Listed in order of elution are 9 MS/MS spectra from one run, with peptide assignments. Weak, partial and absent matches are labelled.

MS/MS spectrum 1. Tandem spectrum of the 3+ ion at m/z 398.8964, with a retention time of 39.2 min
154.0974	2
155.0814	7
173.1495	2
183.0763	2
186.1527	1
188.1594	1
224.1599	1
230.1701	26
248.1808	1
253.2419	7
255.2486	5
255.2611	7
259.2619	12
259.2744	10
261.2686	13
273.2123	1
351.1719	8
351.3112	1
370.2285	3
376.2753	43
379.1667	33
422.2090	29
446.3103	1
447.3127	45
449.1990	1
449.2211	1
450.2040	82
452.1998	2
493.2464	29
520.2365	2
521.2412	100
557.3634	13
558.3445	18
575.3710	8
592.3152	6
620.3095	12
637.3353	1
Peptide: [+229.1629]-C[+45.9877]AAVQAK[+229.1629] 90%
Protein: Seed biotin-containing protein SBP65 (KIW84_057599, A0A9D4X1H4)
What each peak is:
- 376.2753: y(1)
- 447.3127: y(2)
- 224.1599: y(2)++
- 575.3710: y(3)
- 379.1667: b(1)
- 450.2040: b(2)
- 521.2412: b(3)
- 620.3095: b(4)
- 557.3634: y(3)-H2O
- 558.3445: y(3)-NH3
- 351.1719: a(1)
- 422.2090: a(2)
- 493.2464: a(3)
- 592.3152: a(4)
- 230.1701: cleaved tag

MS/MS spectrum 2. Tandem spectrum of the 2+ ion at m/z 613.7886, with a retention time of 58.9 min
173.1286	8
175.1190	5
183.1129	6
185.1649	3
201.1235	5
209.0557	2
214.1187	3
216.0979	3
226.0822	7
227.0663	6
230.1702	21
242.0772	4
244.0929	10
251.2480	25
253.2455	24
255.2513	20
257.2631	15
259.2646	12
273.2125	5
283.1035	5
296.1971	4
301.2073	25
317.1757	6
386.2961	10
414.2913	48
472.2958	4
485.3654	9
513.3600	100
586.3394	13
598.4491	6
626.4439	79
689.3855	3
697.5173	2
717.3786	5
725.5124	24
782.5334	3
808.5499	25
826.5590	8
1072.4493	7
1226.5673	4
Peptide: [+229.1629]-LENMC[+45.9877]WR 90%
What each peak is:
- 175.1190: y(1)
- 472.2958: b(2)
- 586.3394: b(3)
- 717.3786: b(4)
- 689.3855: a(4)
- 1226.5673: parent
- 230.1702: cleaved tag

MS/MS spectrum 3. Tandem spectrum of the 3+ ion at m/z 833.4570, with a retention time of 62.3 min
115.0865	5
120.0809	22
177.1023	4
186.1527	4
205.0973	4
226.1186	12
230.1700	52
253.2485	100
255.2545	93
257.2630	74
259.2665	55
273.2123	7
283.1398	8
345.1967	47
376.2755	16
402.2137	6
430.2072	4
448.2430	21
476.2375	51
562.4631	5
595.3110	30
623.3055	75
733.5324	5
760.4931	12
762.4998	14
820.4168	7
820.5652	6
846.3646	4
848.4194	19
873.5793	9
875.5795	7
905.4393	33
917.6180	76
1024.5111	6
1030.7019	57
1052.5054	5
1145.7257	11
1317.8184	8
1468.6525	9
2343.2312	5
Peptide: (tmt)-DMFPQGFETADLPSK(tmt)K(tmt) 99%
Protein: thioredoxin-dependent peroxiredoxin (KIW84_072235, A0A9D4ZWX1); Order not shown by the fragments: P4-Q5, T9-A10
What each peak is:
- 376.2755: y(1)
- 733.5324: y(2)
- 820.5652: y(3)
- 917.6180: y(4)
- 1030.7019: y(5)
- 1145.7257: y(6)
- 1317.8184: y(8)
- 345.1967: b(1)
- 476.2375: b(2)
- 623.3055: b(3)
- 848.4194: b(5)
- 905.4393: b(6)
- 1052.5054: b(7)
- 1468.6525: b(11)
- 448.2430: a(2)
- 595.3110: a(3)
- 820.4168: a(5)
- 1024.5111: a(7)
- 177.1023: int(GF-CO)
- 205.0973: int(GF)
- 226.1186: int(PQ)
- 283.1398: int(PQG)
- 430.2072: int(FPQG)
- 120.0809: imm(F)
- 230.1700: cleaved tag

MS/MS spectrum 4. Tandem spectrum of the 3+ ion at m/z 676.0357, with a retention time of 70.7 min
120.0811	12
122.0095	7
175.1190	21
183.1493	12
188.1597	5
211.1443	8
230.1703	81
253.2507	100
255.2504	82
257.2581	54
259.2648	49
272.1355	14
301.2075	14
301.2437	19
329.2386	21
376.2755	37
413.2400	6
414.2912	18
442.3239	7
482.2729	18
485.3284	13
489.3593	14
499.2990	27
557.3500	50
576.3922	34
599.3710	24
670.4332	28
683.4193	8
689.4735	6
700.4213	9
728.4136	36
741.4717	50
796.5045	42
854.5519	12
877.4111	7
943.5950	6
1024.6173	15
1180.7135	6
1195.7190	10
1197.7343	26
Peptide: [+229.1629]-AIANEC[+45.9877]QANFISIK[+229.1629] 90%
What each peak is:
- 376.2755: y(1)
- 489.3593: y(2)
- 576.3922: y(3)
- 689.4735: y(4)
- 301.2075: b(1)
- 414.2912: b(2)
- 485.3284: b(3)
- 599.3710: b(4)
- 728.4136: b(5)
- 877.4111: b(6)
- 700.4213: a(5)
- 120.0811: imm(F)
- 230.1703: cleaved tag

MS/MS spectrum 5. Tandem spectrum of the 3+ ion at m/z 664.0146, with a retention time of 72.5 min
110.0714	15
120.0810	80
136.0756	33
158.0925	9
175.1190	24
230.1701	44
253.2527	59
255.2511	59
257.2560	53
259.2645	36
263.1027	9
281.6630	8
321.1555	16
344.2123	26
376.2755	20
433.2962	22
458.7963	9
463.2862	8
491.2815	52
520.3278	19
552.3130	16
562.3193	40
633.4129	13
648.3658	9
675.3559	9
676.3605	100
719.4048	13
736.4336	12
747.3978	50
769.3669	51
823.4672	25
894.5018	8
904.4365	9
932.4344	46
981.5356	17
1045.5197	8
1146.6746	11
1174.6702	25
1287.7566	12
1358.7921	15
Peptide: (tmt)-NFANAFDSASALTLYR 99%
Protein: Cytochrome P450 (KIW84_045014, A0A9D4XK08); Order not shown by the fragments: F6-D7, A11-L12, T13-Y15
What each peak is:
- 175.1190: y(1)
- 552.3130: y(4)
- 736.4336: y(6)
- 823.4672: y(7)
- 894.5018: y(8)
- 981.5356: y(9)
- 344.2123: b(1)
- 491.2815: b(2)
- 562.3193: b(3)
- 676.3605: b(4)
- 747.3978: b(5)
- 158.0925: y(1)-NH3
- 321.1555: y(2)-NH3
- 648.3658: y(5)-NH3
- 719.4048: y(6)-NH3
- 463.2862: a(2)
- 263.1027: int(FD)
- 120.0810: imm(F)
- 136.0756: imm(Y)
- 230.1701: cleaved tag

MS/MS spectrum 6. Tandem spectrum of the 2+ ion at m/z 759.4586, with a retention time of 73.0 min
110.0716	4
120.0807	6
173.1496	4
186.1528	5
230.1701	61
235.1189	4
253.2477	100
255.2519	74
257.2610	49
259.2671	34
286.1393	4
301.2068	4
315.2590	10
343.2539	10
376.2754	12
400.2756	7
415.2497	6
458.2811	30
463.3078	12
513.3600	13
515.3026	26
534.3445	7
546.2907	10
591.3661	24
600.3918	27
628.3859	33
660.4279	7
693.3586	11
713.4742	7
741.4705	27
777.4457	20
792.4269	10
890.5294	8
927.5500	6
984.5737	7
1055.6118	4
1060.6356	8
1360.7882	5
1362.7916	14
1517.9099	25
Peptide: (tmt)-LDGLLWGASK(tmt) 99%
Order not shown by the fragments: none
What each peak is:
- 376.2754: y(1)
- 463.3078: y(2)
- 534.3445: y(3)
- 591.3661: y(4)
- 777.4457: y(5)
- 890.5294: y(6)
- 1060.6356: y(8)
- 343.2539: b(1)
- 458.2811: b(2)
- 515.3026: b(3)
- 628.3859: b(4)
- 741.4705: b(5)
- 927.5500: b(6)
- 984.5737: b(7)
- 1055.6118: b(8)
- 315.2590: a(1)
- 600.3918: a(4)
- 713.4742: a(5)
- 1517.9099: parent
- 286.1393: int(DGL)
- 230.1701: cleaved tag

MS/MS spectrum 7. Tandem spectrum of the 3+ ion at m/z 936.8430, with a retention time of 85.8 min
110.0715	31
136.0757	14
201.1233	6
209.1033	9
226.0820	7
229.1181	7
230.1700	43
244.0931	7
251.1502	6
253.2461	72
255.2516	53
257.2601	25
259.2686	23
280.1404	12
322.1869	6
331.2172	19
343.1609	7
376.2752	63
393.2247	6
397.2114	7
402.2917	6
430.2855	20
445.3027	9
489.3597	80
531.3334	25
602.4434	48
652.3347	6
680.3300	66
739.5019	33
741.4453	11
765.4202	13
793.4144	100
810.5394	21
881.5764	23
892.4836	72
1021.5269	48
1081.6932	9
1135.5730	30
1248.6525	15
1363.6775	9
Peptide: [+229.1629]-TVTC[+45.9877]LVENLDNSYTVAAHLIK[+229.1629] 90%
What each peak is:
- 376.2752: y(1)
- 489.3597: y(2)
- 602.4434: y(3)
- 739.5019: y(4)
- 810.5394: y(5)
- 881.5764: y(6)
- 1081.6932: y(8)
- 331.2172: b(1)
- 430.2855: b(2)
- 531.3334: b(3)
- 680.3300: b(4)
- 793.4144: b(5)
- 892.4836: b(6)
- 1021.5269: b(7)
- 1135.5730: b(8)
- 1248.6525: b(9)
- 1363.6775: b(10)
- 402.2917: a(2)
- 652.3347: a(4)
- 765.4202: a(5)
- 201.1233: int(VT)
- 209.1033: int(AH)
- 226.0820: int(EN-H2O)
- 229.1181: int(VE)
- 244.0931: int(EN)
- 251.1502: int(HL)
- 280.1404: int(AAH)
- 322.1869: int(AHL)
- 343.1609: int(VEN)
- 393.2247: int(AAHL)
- 110.0715: imm(H)
- 136.0757: imm(Y)
- 230.1700: cleaved tag

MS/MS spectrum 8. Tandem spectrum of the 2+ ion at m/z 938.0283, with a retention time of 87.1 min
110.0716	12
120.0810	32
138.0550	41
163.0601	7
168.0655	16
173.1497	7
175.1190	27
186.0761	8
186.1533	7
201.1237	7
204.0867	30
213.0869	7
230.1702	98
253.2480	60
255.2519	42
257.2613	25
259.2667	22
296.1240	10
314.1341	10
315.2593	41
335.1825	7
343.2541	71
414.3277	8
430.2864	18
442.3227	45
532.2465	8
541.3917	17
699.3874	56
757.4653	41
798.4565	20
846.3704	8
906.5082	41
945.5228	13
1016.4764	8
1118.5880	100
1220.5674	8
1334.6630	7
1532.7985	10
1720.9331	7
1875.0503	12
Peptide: (tmt)-IVVTDPDTVLSSLMR 90%
Order not shown by the fragments: T4-D5, P6-D7, T8-M14
What each peak is:
- 175.1190: y(1)
- 906.5082: y(8)
- 1118.5880: y(10)
- 1334.6630: y(12)
- 1532.7985: y(14)
- 343.2541: b(1)
- 442.3227: b(2)
- 541.3917: b(3)
- 757.4653: b(5)
- 315.2593: a(1)
- 414.3277: a(2)
- 1875.0503: parent
- 201.1237: int(VT)
- 213.0869: int(DP)
- 296.1240: int(TDP-H2O)
- 314.1341: int(TDP)
- 230.1702: cleaved tag

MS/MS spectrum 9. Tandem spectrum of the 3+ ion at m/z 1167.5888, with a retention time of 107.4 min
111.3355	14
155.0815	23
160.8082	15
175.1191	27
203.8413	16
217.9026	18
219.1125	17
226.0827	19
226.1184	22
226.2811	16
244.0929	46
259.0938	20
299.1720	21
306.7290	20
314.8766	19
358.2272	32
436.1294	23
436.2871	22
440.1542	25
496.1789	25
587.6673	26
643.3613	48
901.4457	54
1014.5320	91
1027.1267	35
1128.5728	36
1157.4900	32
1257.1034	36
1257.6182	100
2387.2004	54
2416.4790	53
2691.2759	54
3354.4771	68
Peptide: [+229.1629]-QIGDEEINEEALGQALSAAVTC[+45.9877]TILAGAGPQR 60%
What each peak is:
- 175.1191: y(1)
- 358.2272: b(1)
- 643.3613: b(4)
- 901.4457: b(6)
- 1014.5320: b(7)
- 1128.5728: b(8)
- 1257.6182: b(9)
- 226.1184: int(AGP)
- 299.1720: int(LGQ)

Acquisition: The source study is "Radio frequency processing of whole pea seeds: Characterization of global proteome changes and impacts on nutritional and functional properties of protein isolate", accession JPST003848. The biological source of the sample is Lathyrus oleraceus subsp. oleraceus. Experimental condition: material: seed protein isolate. Digestion protease: trypsin. Recorded on Q Exactive.